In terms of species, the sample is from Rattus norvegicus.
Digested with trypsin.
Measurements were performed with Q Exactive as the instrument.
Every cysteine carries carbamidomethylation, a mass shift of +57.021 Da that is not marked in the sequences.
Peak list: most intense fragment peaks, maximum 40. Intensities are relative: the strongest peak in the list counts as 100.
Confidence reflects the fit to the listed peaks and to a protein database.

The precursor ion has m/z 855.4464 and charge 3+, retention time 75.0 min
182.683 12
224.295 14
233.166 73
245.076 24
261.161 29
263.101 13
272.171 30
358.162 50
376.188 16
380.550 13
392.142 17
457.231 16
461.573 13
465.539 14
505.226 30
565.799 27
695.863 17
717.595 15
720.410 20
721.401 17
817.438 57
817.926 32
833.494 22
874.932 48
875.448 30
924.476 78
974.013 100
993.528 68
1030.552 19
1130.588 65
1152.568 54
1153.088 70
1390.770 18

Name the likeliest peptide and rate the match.
LFDELVVDKDLFHCLSFTIPR (99%)

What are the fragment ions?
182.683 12 ?
224.295 14 ?
233.166 73 a2
245.076 24 int DE
261.161 29 b2
263.101 13 ?
272.171 30 y2
358.162 50 int DEL
376.188 16 b3
380.550 13 ?
392.142 17 ?
457.231 16 int DELV
461.573 13 ?
465.539 14 ?
505.226 30 b4
565.799 27 y9^2+
695.863 17 y11^2+
717.595 15 ?
720.410 20 y6
721.401 17 ?
817.438 57 y13^2+
817.926 32 ?
833.494 22 y7
874.932 48 y14^2+
875.448 30 ?
924.476 78 y15^2+
974.013 100 y16^2+
993.528 68 y8
1030.552 19 y17^2+
1130.588 65 y9
1152.568 54 y19^2+
1153.088 70 ?
1390.770 18 ?